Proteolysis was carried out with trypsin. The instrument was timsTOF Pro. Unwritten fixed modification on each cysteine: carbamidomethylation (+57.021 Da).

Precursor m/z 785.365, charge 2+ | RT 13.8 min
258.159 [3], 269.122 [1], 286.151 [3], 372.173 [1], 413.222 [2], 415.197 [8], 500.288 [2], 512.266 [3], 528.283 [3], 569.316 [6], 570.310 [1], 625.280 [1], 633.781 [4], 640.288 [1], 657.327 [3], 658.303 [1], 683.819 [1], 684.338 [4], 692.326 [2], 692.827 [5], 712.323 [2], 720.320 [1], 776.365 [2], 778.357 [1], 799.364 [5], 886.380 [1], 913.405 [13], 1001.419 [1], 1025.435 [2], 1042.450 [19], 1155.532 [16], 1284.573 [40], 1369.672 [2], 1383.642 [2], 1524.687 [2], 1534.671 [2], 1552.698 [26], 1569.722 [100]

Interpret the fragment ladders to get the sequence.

At charge 2+, a precursor m/z of 785.365 gives a neutral mass of 1568.715 Da.

y series read C-terminus first; origin at water plus a proton (19.018):
y(n) 413.222: +394.204 = an unassigned stretch
y(n) 569.316: +156.094 = possibly R, or G + V (order not shown)
y(n) 684.338: +115.022 = D
y(n) 799.364: +115.026 = D
y(n) 913.405: +114.041 = N
y(n) 1042.450: +129.045 = E
y(n) 1155.532: +113.082 = L/I
y(n) 1284.573: +129.041 = E
y(n) 1383.642: +99.069 = V
Going from the last y ion to the whole peptide (MH+): 186.08 = W

Here is the b series, read from the N-terminus and starting from a proton (1.007):
b2 286.151: +285.144 = possibly E + R, or V + W (order not shown)
b3 415.197: +129.046 = E
b4 528.283: +113.086 = L/I
b5 657.327: +129.044 = E
b7 886.380: +229.053 = possibly D + N (order not shown)
b8 1001.419: +115.039 = D

Sequence with mass gaps: WVELENDD[156.094 Da][394.204 Da]. L is written for L/I.

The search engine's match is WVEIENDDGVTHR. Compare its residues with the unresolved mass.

GV weighs 156.090, for the gap of 156.094.
THR weighs 394.208, for the gap of 394.204.
Calculated mass 1568.722 Da; observed 1568.715 Da.

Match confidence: 99%
Annotated peaks: 258.159 is a2, 286.151 is b2, 372.173 is internal EIE, 413.222 is y3, 415.197 is b3, 528.283 is b4, 569.316 is y5, 633.781 is y11-H2O(2+), 657.327 is b5, 683.819 is y12-NH3(2+), 684.338 is y6, 692.326 is y12(2+), 776.365 is precursor-H2O(2+), 799.364 is y7, 886.380 is b7, 913.405 is y8, 1001.419 is b8, 1025.435 is y9-NH3, 1042.450 is y9, 1155.532 is y10, 1284.573 is y11, 1383.642 is y12, 1569.722 is precursor